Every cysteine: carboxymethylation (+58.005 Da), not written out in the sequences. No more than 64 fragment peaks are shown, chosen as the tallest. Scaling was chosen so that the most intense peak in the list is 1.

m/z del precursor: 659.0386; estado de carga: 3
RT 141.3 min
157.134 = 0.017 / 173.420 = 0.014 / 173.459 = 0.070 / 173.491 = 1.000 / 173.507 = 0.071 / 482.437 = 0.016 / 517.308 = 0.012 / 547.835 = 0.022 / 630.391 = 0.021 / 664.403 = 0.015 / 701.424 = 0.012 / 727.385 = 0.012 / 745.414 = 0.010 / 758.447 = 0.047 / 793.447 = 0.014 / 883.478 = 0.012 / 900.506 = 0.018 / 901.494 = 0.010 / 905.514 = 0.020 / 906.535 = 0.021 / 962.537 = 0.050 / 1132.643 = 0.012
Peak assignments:
ion	m/z
y5	517.308
y6	630.391
y7	701.424
y8	758.447
y9	905.514
y10	962.537
y12	1132.643
b10	900.506
b8-NH3	727.385
b10-NH3	883.478
a2	157.134
Matches:
1) LANFGGLAVGLGFGALAEVAK	0.90
Theoretical neutral mass: 1974.0938 Da
Share of listed intensity explained: 16%
Backbone bonds with an ion: 8 of 20
Order taken from the database: L1-V9, A17-K21

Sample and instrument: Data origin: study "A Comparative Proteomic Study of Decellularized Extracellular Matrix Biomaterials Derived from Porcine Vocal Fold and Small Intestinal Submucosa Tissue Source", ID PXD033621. The sample comes from Sus scrofa. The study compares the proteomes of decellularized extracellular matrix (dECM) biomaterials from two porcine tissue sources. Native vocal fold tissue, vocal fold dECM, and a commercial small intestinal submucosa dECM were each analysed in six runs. Experimental condition: material: vocal fold; treatment: native (not decellularized). Digested with trypsin. Instrument of acquisition: Orbitrap Fusion.